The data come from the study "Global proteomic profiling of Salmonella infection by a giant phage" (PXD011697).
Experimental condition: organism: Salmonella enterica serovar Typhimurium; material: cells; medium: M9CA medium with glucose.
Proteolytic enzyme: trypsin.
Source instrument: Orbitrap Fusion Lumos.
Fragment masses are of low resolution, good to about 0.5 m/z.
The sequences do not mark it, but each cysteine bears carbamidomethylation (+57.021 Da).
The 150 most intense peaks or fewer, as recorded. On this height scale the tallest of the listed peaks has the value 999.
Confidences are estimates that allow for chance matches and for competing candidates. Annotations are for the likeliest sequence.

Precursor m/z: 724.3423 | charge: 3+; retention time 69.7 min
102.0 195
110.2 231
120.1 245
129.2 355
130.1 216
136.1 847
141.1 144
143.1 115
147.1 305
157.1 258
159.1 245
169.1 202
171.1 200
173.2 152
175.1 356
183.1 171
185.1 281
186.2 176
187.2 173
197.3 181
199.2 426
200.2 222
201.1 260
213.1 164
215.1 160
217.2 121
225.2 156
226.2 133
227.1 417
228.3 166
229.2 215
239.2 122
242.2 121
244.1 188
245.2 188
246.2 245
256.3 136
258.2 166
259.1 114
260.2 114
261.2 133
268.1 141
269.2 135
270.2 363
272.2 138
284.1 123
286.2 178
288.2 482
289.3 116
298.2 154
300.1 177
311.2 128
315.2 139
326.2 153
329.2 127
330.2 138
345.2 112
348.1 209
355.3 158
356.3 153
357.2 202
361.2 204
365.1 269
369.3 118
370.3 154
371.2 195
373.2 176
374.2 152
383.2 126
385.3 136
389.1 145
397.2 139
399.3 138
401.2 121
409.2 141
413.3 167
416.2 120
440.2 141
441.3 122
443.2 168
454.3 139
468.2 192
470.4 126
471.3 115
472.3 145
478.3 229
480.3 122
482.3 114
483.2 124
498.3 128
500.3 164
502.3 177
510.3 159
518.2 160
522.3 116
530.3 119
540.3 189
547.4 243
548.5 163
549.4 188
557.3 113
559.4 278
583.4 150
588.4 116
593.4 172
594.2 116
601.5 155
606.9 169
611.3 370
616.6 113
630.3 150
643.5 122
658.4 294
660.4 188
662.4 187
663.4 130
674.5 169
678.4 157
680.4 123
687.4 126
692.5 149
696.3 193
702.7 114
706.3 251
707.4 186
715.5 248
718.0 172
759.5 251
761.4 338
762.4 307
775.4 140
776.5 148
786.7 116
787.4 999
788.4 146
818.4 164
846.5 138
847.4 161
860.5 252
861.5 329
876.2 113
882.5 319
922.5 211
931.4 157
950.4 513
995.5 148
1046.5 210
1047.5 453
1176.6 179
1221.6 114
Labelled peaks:
  129.2 a1 or y1-H2O
  136.1 Imm-Y
  147.1 y1
  270.2 b2
  365.1 y2
  399.3 b3
  478.3 y3
  498.3 y8++
  549.4 y4
  559.4 b4
  611.3 y10++
  658.4 b5
  660.4 y5-H2O
  678.4 y5
  787.4 b6
  788.4 b6 isotope
  847.4 b14++
  882.5 y7
  950.4 b7
  995.5 y8
  1047.5 b8
  1176.6 b9
  1221.6 y10
Rank 1: RLECVEYPELGM[Oxidation]EAIW[Dioxidation]K (fairly high)
Modifications: oxidation on M12 and dioxidation on W16
Theoretical neutral mass: 2170.0075 Da
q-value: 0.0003
Precursor neutral mass: 2170.005 Da
Stretches of unproven order: R1-L2, G11-M12